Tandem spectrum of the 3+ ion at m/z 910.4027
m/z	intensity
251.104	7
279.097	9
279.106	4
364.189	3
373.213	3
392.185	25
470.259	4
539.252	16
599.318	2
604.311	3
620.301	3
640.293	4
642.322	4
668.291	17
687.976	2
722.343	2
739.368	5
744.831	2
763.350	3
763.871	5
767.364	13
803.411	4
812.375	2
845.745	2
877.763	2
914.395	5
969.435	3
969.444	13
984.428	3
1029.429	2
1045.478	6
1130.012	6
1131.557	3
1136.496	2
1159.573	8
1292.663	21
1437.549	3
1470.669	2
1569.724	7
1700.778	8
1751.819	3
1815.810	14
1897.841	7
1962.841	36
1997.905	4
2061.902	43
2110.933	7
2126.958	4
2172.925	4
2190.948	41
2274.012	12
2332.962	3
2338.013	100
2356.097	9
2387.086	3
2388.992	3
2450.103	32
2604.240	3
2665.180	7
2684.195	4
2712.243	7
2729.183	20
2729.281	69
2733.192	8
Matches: {"DYIFEVM(ox)DC(pam)SM(ox)PLIGEHQVEDR": 0.90}
Modified residues: oxidation on M7, propionamide on C9 and oxidation on M11
Theoretical neutral mass: 2728.1819 Da
Precursor mass error: +1.6 ppm
Backbone bonds with an ion: 10 of 21
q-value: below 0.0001
Source protein: Synapsin-2 (SYN2, Q92777)
Taxon: Homo sapiens
Neutral mass: 2728.186 Da
Peak identities: [(969.435, "y8"), (1292.663, "y11"), (763.871, "y13²⁺"), (1700.778, "y14"), (1815.810, "y15"), (1962.841, "y16"), (2061.902, "y17"), (2190.948, "y18"), (2338.013, "y19"), (279.097, "b2"), (392.185, "b3"), (539.252, "b4"), (668.291, "b5"), (767.364, "b6"), (914.395, "b7"), (1029.429, "b8"), (1437.549, "b11"), (1997.905, "y17-CH4SO"), (2126.958, "y18-CH4SO"), (2172.925, "y18-H2O"), (2274.012, "y19-CH4SO"), (251.104, "a2"), (364.189, "a3"), (739.368, "a6"), (2729.183, "p")]

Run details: Origin (species): Homo sapiens. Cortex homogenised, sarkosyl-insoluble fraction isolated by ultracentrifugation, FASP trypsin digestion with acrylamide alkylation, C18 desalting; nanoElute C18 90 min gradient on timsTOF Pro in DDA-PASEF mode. Conditions of this sample: material: cerebral cortex; clinical group: chronic traumatic encephalopathy; extract: sarkosyl-insoluble fraction. The protease used was trypsin. Analysis was carried out on timsTOF Pro.